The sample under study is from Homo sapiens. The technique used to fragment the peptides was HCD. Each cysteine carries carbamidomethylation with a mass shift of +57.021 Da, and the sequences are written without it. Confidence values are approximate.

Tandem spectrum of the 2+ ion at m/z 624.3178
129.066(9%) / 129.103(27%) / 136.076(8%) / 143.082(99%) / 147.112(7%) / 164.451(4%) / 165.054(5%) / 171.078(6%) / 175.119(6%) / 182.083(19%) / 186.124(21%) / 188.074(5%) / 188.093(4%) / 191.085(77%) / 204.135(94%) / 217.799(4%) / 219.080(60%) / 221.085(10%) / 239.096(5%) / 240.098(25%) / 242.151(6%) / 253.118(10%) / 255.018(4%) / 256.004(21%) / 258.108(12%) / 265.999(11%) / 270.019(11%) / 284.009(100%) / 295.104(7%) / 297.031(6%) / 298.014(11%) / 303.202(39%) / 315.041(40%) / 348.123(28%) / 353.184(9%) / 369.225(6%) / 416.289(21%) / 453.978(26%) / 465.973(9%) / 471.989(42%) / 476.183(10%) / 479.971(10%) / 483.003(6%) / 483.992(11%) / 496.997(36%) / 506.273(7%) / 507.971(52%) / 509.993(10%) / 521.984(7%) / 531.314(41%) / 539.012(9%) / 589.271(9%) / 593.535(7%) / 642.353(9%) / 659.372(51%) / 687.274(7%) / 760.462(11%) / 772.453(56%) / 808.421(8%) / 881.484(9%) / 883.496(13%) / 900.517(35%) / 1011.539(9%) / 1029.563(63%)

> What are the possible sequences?
SMEQLQDLVGK
ID confidence: 99%

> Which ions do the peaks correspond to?
129.103	y1-18
147.112	y1
186.124	y2-18
191.085	a2
204.135	y2
219.080	b2
240.098	int. EQ-18
242.151	int. QL
258.108	int. EQ
303.202	y3
348.123	b3
416.289	y4
476.183	b4
506.273	y9-18^2
531.314	y5
589.271	b5
642.353	y6-17
659.372	y6
772.453	y7
883.496	y8-17
900.517	y8
1011.539	y9-18
1029.563	y9

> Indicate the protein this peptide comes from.
COMM domain-containing protein 3 (COMMD3, Q9UBI1), residues 171 to 181.

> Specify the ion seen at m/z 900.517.
Ion y8 is the peak at m/z 900.517: the last 8 residues (QLQDLVGK), charge 1+.

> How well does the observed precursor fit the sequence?
The mass error is -1.4 ppm, as the calculated m/z is 624.3186.

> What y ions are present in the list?
y1, y2, y3, y4, y5, y6, y7, y8 and y9.